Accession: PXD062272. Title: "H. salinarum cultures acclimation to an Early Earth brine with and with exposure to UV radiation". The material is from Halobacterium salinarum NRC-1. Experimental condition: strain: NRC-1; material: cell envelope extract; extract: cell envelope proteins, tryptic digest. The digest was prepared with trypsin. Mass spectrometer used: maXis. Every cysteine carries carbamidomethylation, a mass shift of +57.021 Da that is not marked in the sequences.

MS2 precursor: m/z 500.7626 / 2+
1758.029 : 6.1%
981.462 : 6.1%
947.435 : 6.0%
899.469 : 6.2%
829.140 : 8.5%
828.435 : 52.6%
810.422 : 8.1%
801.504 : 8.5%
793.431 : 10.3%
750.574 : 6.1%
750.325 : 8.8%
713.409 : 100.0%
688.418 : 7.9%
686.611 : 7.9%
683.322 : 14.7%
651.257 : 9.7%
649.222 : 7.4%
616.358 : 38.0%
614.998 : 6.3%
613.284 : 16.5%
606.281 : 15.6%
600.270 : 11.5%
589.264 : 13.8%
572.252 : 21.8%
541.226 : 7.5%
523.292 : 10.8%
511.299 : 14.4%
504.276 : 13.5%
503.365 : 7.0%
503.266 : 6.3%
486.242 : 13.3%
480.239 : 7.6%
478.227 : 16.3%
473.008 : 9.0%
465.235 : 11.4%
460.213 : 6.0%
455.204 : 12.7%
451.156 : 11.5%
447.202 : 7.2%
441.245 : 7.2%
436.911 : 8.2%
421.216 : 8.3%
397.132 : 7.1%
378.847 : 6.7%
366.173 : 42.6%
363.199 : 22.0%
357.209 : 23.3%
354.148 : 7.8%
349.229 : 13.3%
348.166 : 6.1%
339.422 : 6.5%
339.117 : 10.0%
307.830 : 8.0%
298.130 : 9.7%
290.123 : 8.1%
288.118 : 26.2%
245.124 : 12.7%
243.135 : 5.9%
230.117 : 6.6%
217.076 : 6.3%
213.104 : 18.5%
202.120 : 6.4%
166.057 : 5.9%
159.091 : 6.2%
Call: TADPLWAAR
P(correct): 0.99
Chemical formula: C45H69N13O13; Cleavages seen: 5 of 8; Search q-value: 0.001; From protein: Phosphate transport system permease protein (pstC1, Q9HML6)
Ions assigned:
y4: 503.266
y5 +L: 616.358
y6 +P: 713.409
y6++: 357.209
y7 +D: 828.435
y8 +A: 899.469
b3 +TAD: 288.118
y4-NH3: 486.242
y7-H2O: 810.422
b5-H2O: 480.239
imm. W: 159.091